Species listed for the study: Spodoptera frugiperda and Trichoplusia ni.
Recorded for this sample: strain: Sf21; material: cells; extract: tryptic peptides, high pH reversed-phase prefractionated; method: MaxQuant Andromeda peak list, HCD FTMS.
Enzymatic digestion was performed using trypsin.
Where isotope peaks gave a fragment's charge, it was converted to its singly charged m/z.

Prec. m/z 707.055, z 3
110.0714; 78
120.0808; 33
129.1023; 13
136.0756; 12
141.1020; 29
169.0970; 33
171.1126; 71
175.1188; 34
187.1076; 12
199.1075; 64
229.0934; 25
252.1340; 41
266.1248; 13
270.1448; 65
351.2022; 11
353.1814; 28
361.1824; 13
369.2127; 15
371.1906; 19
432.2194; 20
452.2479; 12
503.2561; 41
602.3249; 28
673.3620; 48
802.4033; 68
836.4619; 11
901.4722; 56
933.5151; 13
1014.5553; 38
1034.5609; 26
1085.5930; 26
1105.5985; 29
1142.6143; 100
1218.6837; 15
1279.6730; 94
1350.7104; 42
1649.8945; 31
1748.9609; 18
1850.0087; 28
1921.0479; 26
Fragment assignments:
175.1188: y1
361.1824: y3
432.2194: y4
503.2561: y5
252.1340: y5++
602.3249: y6
673.3620: y7
802.4033: y8
901.4722: y9
1014.5553: y10
1085.5930: y11
1142.6143: y12
1279.6730: y13
1350.7104: y14
1649.8945: y17
1748.9609: y18
1850.0087: y19
1921.0479: y20
199.1075: b2
270.1448: b3
371.1906: b4
1034.5609: b11
1105.5985: b12
1218.6837: b13
353.1814: b4-H2O
452.2479: b5-H2O
171.1126: a2
141.1020: PA-CO internal
169.0970: PA internal
187.1076: VS internal
266.1248: AHG internal
369.2127: PATV internal
110.0714: immonium H
Putative IDs: {"TPATVSVLAHGALVEAVAAGER": "99%"}
PTMs: none
Monoisotopic mass: 2118.1433 Da
Bond coverage: 17 of 21
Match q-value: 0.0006
Precursor neutral mass: 2118.143 Da
Order taken from the database: T1-P2, S6-L8, G20-E21